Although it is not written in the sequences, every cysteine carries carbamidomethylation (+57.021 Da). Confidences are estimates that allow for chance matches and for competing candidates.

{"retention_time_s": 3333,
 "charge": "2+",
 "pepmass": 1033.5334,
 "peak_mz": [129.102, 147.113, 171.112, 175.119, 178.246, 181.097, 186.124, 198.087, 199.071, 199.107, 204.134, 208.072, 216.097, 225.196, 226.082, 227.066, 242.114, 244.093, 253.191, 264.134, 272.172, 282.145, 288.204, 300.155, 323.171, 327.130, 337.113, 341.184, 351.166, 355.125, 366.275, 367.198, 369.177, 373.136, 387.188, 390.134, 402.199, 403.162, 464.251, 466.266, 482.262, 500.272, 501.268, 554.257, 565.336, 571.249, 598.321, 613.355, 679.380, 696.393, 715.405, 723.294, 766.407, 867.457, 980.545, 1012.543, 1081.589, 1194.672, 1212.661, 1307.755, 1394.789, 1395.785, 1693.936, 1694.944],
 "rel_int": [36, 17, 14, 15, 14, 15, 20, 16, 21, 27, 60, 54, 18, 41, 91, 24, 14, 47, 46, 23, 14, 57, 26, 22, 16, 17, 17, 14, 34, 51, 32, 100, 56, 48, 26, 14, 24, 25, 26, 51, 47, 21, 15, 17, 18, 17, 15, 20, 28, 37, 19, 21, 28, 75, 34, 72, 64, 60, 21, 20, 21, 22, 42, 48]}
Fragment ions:
y3+ 367.20
b2-H2O+ 226.08
y8+ 867.46
y10+ 1081.59
y2+ 204.13
y11+ 1194.67
internal-PTT-H2O 282.15
b3-H2O+ 355.13
y4+ 466.27
y16+ iso1 1694.94
b3+ 373.14
y9-NH3++ 482.26
b2+ 244.09
y16+ 1693.94
y1-H2O+ 129.10
y9+ 980.55
y6+ 679.38
y7+ 766.41
internal-PT 199.11
internal-PTTS 387.19
internal-TSNV 402.20
b2-NH3+ 227.07
y13+ iso1 1395.79
internal-PTT 300.16
internal-PTTSI 500.27
y13+ 1394.79
internal-PTTSIL 613.36
y2-H2O+ 186.12
y12+ 1307.76
a2+ 216.10
y5+ 565.34
y1+ 147.11
internal-PT-H2O 181.10
internal-PT-CO 171.11
Interpretation: [Acetyl]-NSEPTTSILTITSNVVYGK
P(correct): 0.90
Modifications: acetylation on the N-terminus | Chemical formula: C90H148N22O33 | Mass error: -2.7 ppm | Neutral mass: 2065.052 Da | Order not fixed by the main ion series: N1-S2, P4-T6

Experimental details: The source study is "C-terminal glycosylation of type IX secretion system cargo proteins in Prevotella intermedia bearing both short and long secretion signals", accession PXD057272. The biological material was derived from Prevotella intermedia ATCC 25611 = DSM 20706. Sample conditions: strain: ATCC 25611; medium: brain-heart infusion and tryptic soy broth with hemin, vitamin K and cysteine; time: 24 h growth. Proteins were cut into peptides with trypsin. Analysis was carried out on Orbitrap Fusion Lumos.